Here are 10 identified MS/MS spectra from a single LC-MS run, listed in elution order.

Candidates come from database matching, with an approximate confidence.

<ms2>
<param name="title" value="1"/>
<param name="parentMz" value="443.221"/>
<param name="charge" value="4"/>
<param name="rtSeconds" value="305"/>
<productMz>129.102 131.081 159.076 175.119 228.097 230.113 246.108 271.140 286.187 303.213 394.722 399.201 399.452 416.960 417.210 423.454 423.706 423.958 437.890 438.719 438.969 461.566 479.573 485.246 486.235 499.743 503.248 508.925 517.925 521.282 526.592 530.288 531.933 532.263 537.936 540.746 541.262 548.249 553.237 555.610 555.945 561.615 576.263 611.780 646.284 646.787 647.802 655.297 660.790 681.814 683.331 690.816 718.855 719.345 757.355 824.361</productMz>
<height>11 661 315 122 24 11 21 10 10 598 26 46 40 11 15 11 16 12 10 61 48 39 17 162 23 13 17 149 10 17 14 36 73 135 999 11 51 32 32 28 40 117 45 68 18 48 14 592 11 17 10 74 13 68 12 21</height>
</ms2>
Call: SASAAAHDRDRDVDKR
Posterior probability: 99%
Not ruled out: n/a
Calculated monoisotopic mass: 1768.8565 Da; Backbone bonds with an ion: 10 of 15; Protein match: Autism susceptibility gene 2 protein (AUTS2, Q8WXX7); Position in protein: 818-833; Order not shown by the fragments: H7-D8, R9-D10, R11-D14
Ion assignments: y1 at 175.12, y2 at 303.21, y6 2+ at 394.72, y8 2+ at 530.29, y10 3+ at 437.89, y11 3+ at 461.57, y12 3+ at 485.25, y13 3+ at 508.93, y14 3+ at 537.94, y15 3+ at 561.62, b2 at 159.08, b3 at 246.11, y2-NH3 at 286.19, y8-H2O 2+ at 521.28, y11-NH3 2+ at 683.33, y12-NH3 2+ at 718.86, b3-H2O at 228.10, a2 at 131.08, precursor-H2O 4+ at 438.72, precursor-NH3 4+ at 438.97, internal ASA at 230.11

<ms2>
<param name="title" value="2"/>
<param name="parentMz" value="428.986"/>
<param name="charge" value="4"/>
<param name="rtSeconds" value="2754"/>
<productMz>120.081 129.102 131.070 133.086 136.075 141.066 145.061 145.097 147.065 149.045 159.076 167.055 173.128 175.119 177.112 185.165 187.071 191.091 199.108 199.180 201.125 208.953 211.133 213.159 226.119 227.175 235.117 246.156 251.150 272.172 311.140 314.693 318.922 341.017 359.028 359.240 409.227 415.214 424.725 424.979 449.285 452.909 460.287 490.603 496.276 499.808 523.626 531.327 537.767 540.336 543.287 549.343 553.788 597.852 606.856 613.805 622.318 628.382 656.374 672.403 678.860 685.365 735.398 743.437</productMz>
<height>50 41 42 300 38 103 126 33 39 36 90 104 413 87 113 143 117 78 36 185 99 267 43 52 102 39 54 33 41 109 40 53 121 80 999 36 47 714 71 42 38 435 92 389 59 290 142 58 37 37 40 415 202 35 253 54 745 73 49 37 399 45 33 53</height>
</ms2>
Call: [Carbamyl]-TVIIHDRPDITHPR
Posterior probability: 98%
Not ruled out: n/a
Calculated monoisotopic mass: 1711.9118 Da; Backbone bonds with an ion: 9 of 13; Protein match: SAFB-like transcription modulator (SLTM, Q9NWH9); Position in protein: 855-868; Order not shown by the fragments: R7-T11
Ion assignments: y1 at 175.12, y2 at 272.17, y3 at 409.23, y8 2+ at 496.28, y9 2+ at 553.79, y10 2+ at 622.32, y10 3+ at 415.21, y11 2+ at 678.86, y11 3+ at 452.91, y12 2+ at 735.40, y12 3+ at 490.60, y13 3+ at 523.63, b1 at 145.06, y10-NH3 2+ at 613.81, b2-H2O at 226.12, precursor-NH3 4+ at 424.73, internal VI-CO at 185.17, internal II-CO at 199.18, internal VI at 213.16, internal II at 227.18, internal HP at 235.12, internal IH at 251.15, precursor-NH3 4+ 13C at 424.98

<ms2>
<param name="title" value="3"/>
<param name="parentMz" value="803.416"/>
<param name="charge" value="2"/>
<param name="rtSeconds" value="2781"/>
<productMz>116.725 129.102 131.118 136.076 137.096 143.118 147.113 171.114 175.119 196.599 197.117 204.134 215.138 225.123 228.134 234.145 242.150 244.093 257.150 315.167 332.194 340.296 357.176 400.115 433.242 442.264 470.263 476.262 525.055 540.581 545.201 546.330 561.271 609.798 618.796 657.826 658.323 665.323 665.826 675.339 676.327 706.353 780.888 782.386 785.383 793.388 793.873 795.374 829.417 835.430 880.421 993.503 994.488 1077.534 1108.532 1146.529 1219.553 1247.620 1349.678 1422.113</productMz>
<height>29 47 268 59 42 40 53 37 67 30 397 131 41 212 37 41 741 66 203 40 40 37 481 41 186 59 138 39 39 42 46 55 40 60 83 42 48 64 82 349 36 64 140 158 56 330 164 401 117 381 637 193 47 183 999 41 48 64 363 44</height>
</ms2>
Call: VR[Deamidated]LQDLSSC[Carbamidomethyl]ITQGK
Posterior probability: 98%
Not ruled out: n/a
Calculated monoisotopic mass: 1604.8192 Da; Backbone bonds with an ion: 12 of 13; Protein match: Protein PML (PML, P29590); Position in protein: 381-394; Order not shown by the fragments: V1-R2
Ion assignments: y1 at 147.11, y2 at 204.13, y3 at 332.19, y4 at 433.24, y5 at 546.33, y6 at 706.35, y7 at 793.39, y8 at 880.42, y9 at 993.50, y10 at 1108.53, y11 2+ at 618.80, y12 at 1349.68, y12 2+ at 675.34, y1-H2O at 129.10, y3-NH3 at 315.17, y11-NH3 at 1219.55, y11-H2O 2+ at 609.80, internal IT at 215.14, internal LQ at 242.15, internal QD at 244.09, internal LQD at 357.18, internal LQDL at 470.26

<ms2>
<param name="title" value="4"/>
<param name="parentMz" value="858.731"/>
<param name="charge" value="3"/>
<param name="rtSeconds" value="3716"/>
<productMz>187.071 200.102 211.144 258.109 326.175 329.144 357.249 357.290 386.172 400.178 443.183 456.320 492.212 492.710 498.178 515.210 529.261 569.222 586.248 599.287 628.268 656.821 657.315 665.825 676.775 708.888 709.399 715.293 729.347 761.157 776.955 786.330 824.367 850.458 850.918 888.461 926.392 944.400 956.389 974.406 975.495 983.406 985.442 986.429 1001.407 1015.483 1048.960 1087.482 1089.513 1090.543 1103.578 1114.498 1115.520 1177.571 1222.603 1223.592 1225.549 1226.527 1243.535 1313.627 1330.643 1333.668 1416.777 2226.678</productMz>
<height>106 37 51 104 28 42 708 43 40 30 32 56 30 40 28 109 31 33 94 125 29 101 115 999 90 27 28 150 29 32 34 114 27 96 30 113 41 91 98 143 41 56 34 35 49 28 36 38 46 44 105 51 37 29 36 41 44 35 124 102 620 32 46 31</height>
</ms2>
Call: DAAQEAEAGTGLEPGSNSGQC[Carbamidomethyl]SVPLK as its M+1 isotope
Posterior probability: 90%
Not ruled out: n/a
Calculated monoisotopic mass: 2572.1711 Da; Backbone bonds with an ion: 15 of 25; Protein match: Aprataxin (APTX, Q7Z2E3); Position in protein: 141-166; Order not shown by the fragments: D1-A2, G9-T10, P14-N17, G19-S22, P24-K26
Ion assignments: y3 at 357.25, y4 at 456.32, y8 at 888.46, y9 at 975.50, y13 at 1330.64, y13 2+ at 665.83, b2 at 187.07, b3 at 258.11, b4 at 386.17, b5 at 515.21, b6 at 586.25, b7 at 715.29, b8 at 786.33, b10 at 944.40, b11 at 1001.41, b12 at 1114.50, b13 at 1243.54, y13-NH3 at 1313.63, y13-H2O 2+ at 656.82, y13-NH3 2+ at 657.32, b5-NH3 at 498.18, b6-NH3 at 569.22, b10-H2O at 926.39, b11-H2O at 983.41, b13-H2O at 1225.55, b13-NH3 at 1226.53, internal AQ at 200.10, internal PL at 211.14, internal AQE at 329.14

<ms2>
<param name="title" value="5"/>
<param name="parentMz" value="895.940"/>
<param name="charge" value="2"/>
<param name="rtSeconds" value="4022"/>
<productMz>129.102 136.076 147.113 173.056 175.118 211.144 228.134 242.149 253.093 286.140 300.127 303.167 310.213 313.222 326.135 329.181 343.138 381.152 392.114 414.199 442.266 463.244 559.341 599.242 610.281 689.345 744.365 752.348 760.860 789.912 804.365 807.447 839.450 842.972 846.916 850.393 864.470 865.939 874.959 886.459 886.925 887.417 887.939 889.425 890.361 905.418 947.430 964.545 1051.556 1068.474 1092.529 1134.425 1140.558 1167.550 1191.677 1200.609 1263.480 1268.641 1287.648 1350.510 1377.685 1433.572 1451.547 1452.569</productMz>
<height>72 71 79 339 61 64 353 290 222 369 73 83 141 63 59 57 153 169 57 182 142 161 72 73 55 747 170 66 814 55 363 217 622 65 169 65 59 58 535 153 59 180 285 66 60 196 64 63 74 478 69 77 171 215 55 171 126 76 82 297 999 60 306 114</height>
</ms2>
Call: [Carbamyl]-ELQPIVYTPEDC[Carbamidomethyl]RK
Posterior probability: 99%
Not ruled out: n/a
Calculated monoisotopic mass: 1789.8669 Da; Backbone bonds with an ion: 9 of 13; Protein match: Kinesin-like protein KIF18A (KIF18A, Q8NI77); Position in protein: 699-712; Order not shown by the fragments: P4-I5, P9-D11, C12-R13
Ion assignments: y1 at 147.11, y3 at 463.24, y6 at 804.37, y7 at 905.42, y8 at 1068.47, y9 at 1167.55, y11 at 1377.69, y11 2+ at 689.35, b1 at 173.06, b2 at 286.14, b3 at 414.20, b7 at 886.46, y1-H2O at 129.10, y12-H2O 2+ at 744.37, precursor-H2O 2+ at 886.93, precursor-NH3 2+ at 887.42, internal PIV at 310.21, Imm-Y at 136.08

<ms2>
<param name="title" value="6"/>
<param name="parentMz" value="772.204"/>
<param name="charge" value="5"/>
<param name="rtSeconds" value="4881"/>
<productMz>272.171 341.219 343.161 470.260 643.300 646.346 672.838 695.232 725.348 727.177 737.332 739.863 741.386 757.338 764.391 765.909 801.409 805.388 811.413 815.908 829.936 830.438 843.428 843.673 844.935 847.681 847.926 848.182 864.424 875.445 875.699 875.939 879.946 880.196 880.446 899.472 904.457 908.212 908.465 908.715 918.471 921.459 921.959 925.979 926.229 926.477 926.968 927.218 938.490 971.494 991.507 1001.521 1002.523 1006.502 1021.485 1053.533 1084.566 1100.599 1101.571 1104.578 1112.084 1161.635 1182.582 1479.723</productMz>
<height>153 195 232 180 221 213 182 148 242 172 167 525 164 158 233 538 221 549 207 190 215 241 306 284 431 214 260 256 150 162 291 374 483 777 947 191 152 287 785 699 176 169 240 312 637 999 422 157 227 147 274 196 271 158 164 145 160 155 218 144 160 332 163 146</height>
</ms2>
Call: [Carbamyl]-LALEQQQWLHAHHPLHSVPLPAQEDYYSHLKK
Posterior probability: 90%
Not ruled out: n/a
Calculated monoisotopic mass: 3855.9598 Da; Backbone bonds with an ion: 8 of 31; Protein match: Atrophin-1 (ATN1, P54259); Position in protein: 1153-1184; Order not shown by the fragments: L1-L3, Q5-H13, P14-L15, H16-V18, P19-L20, P21-Q23, D25-K32
Ion assignments: y8 at 1053.53, y9 at 1182.58, y12 2+ at 739.86, y14 2+ at 844.94, y17 2+ at 1006.50, y19 3+ at 741.39, b3 at 341.22, b4 at 470.26, b11-NH3 2+ at 672.84

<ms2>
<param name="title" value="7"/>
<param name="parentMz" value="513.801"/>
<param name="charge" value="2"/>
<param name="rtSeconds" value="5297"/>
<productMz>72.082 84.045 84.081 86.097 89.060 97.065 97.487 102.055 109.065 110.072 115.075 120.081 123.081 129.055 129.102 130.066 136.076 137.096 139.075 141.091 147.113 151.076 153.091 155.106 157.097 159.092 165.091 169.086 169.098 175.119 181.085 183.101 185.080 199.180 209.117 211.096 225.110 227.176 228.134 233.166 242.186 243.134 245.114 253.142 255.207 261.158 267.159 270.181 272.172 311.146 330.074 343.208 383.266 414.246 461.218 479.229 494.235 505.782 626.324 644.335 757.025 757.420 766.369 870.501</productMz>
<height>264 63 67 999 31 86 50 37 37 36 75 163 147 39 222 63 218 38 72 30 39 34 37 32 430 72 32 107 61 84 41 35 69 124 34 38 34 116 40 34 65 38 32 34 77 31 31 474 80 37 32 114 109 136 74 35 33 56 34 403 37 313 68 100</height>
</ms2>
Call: [Carbamyl]-LLLETAAPR
Posterior probability: 99%
Not ruled out: n/a
Calculated monoisotopic mass: 1025.5869 Da; Backbone bonds with an ion: 7 of 8; Protein match: Axin-1 (AXIN1, O15169); Position in protein: 271-279; Order not shown by the fragments: E4-T5
Ion assignments: y1 at 175.12, y2 at 272.17, y3 at 343.21, y4 at 414.25, y6 at 644.34, y7 at 757.42, y8 at 870.50, b1 at 157.10, b2 at 270.18, b3 at 383.27, y6-H2O at 626.32, a1 at 129.10, a2 at 242.19, internal AP at 169.10, internal LL-CO at 199.18, internal LL at 227.18, internal LE at 243.13, Imm-E-H2O at 84.05, Imm-L/I at 86.10, Imm-E at 102.06

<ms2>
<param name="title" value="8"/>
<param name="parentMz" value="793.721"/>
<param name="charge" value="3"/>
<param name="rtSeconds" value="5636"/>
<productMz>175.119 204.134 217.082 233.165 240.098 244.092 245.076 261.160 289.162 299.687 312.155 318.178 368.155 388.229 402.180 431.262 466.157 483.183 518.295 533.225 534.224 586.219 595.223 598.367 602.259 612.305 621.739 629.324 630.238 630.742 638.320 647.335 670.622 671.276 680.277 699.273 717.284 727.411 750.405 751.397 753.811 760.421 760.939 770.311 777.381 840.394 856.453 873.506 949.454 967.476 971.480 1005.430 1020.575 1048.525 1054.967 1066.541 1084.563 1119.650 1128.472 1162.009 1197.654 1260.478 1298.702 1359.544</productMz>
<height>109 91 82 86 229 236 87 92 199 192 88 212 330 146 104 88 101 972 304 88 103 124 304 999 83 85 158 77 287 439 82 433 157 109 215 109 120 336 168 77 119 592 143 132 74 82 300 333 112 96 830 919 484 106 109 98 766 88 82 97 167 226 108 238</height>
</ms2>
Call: QQQDFSASSTTILDEEPIVNR as its M+1 isotope
Posterior probability: 90%
Not ruled out: n/a
Calculated monoisotopic mass: 2377.1397 Da; Backbone bonds with an ion: 10 of 20; Protein match: U4/U6.U5 tri-snRNP-associated protein 1 (SART1, O43290); Position in protein: 616-636; Order not shown by the fragments: Q1-T10, P17-I18
Ion assignments: y1 at 175.12, y2 at 289.16, y3 at 388.23, y5 at 598.37, y5 2+ at 299.69, y6 at 727.41, y7 at 856.45, y8 at 971.48, y9 at 1084.56, y10 at 1197.65, y11 at 1298.70, b2-NH3 at 240.10, b3-NH3 at 368.16, b4-NH3 at 483.18, b6-NH3 at 717.28, internal DE-CO at 217.08, internal QD at 244.09, internal DE at 245.08

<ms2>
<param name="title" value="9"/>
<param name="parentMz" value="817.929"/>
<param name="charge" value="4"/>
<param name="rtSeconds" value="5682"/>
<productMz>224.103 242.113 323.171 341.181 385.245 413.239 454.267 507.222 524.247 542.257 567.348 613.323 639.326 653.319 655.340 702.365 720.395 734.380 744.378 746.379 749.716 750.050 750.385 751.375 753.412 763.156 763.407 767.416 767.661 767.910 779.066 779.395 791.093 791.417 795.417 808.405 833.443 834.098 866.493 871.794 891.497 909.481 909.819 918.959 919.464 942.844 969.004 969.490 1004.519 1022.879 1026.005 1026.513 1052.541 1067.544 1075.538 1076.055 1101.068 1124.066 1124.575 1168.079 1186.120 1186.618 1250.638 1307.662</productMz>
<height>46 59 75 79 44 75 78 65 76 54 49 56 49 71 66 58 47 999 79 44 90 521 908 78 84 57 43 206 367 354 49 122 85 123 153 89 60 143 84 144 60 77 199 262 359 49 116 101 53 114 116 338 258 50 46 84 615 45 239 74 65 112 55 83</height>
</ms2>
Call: SNPGSVIIEGLPPGIPFRKPC[Carbamidomethyl]TFGSQNLER as its M+1 isotope
Posterior probability: 90%
Not ruled out: n/a
Calculated monoisotopic mass: 3266.6870 Da; Backbone bonds with an ion: 9 of 29; Protein match: General transcription factor II-I repeat domain-containing protein 1 (GTF2IRD1, Q9UHL9); Position in protein: 736-765; Order not shown by the fragments: S1-N2, P3-V6, G10-L11, P13-I15, P16-G24, S25-R30
Ion assignments: y6 at 746.38, y15 2+ at 918.96, y18 2+ at 1052.54, y19 2+ at 1101.07, y19 3+ at 734.38, y21 2+ at 1186.12, y22 2+ at 1250.64, y22 3+ at 834.10, y23 3+ at 871.79, y24 3+ at 909.48, y28 3+ at 1022.88, b6 at 542.26, b7 at 655.34, b6-H2O at 524.25, internal PGS-H2O at 224.10, internal PGS at 242.11, internal PGSV at 341.18, internal IIEG at 413.24, internal PGSVI at 454.27, internal PGSVII at 567.35, y24 3+ 13C at 909.82, y15 2+ 13C at 919.46, y21 2+ 13C at 1186.62

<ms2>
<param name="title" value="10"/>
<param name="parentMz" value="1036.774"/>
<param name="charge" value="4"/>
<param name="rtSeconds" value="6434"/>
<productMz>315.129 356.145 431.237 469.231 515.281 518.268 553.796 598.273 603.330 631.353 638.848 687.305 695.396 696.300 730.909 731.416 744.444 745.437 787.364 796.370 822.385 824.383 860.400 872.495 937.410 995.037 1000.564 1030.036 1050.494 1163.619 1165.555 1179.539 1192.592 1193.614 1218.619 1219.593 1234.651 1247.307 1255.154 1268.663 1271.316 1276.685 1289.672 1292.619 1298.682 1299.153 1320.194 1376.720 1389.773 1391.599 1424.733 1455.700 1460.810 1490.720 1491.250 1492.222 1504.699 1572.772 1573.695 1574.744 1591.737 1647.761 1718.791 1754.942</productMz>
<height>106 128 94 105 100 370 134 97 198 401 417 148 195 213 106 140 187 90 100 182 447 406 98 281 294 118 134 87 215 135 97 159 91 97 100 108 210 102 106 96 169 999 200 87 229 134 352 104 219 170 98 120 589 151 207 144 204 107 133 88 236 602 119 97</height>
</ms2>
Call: SSSAASGSYGHLSAGALSPAFTFPHPINPVAYQQILSQQR as its M+1 isotope
Posterior probability: 90%
Not ruled out: n/a
Calculated monoisotopic mass: 4142.0610 Da; Backbone bonds with an ion: 14 of 39; Protein match: Zinc finger protein GLI2 (GLI2, P10070); Position in protein: 265-304; Order not shown by the fragments: S1-A5, S6-A16, P19-F23, P24-H25, P26-V30, Q38-R40
Ion assignments: y3 at 431.24, y4 at 518.27, y5 at 631.35, y6 at 744.44, y7 at 872.50, y8 at 1000.56, y9 at 1163.62, y10 at 1234.65, y15 at 1754.94, y17 2+ at 995.04, y22 2+ at 1276.69, y23 2+ at 1320.19, y24 2+ at 1376.72, y35 3+ at 1247.31, b16 at 1391.60, b17 at 1504.70, b18 at 1591.74, b18 2+ at 796.37, b31 2+ at 1490.72, b4-H2O at 315.13, b16-H2O 2+ at 687.31, b18-H2O 2+ at 787.36

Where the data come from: Species of origin: Homo sapiens. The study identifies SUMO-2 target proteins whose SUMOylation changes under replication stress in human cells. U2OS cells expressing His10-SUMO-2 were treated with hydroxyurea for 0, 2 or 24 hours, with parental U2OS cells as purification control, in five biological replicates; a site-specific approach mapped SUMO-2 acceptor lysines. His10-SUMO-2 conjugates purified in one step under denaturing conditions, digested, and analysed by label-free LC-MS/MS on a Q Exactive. Recorded for this sample: strain: U2OS; treatment: hydroxyurea; time: 24 h; extract: His10-SUMO-2 conjugate purification (denaturing). The peptides come from proteins digested with trypsin. Fragmented using HCD.